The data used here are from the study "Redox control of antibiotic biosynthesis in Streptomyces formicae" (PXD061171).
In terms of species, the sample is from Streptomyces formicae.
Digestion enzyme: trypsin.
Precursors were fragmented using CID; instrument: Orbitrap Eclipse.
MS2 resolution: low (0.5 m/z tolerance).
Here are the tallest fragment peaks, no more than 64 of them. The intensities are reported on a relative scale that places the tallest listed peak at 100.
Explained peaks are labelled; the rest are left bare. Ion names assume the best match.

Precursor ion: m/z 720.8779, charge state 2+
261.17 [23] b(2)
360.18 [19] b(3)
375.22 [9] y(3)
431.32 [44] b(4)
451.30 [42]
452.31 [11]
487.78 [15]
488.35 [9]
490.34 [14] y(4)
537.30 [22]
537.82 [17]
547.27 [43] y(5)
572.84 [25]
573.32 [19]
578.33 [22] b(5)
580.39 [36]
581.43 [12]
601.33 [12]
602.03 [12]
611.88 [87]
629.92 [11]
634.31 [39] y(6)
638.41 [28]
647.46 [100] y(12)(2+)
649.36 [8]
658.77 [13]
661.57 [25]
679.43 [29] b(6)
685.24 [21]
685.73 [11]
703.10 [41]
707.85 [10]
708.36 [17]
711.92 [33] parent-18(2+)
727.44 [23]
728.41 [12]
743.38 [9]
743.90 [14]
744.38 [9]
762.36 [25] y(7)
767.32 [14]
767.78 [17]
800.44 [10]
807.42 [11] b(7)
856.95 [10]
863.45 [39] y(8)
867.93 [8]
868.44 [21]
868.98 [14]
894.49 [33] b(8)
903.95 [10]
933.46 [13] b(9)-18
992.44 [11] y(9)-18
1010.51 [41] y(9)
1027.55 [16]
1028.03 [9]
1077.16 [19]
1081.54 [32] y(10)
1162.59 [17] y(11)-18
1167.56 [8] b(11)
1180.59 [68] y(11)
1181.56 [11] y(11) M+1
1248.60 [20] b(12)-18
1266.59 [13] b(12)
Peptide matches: {"FLVAFTQSGDTVR": "99%"}
Mods: none | Molecular formula: C65H101N17O20 | Share of listed intensity explained: 50% | Measured neutral mass: 1439.741 Da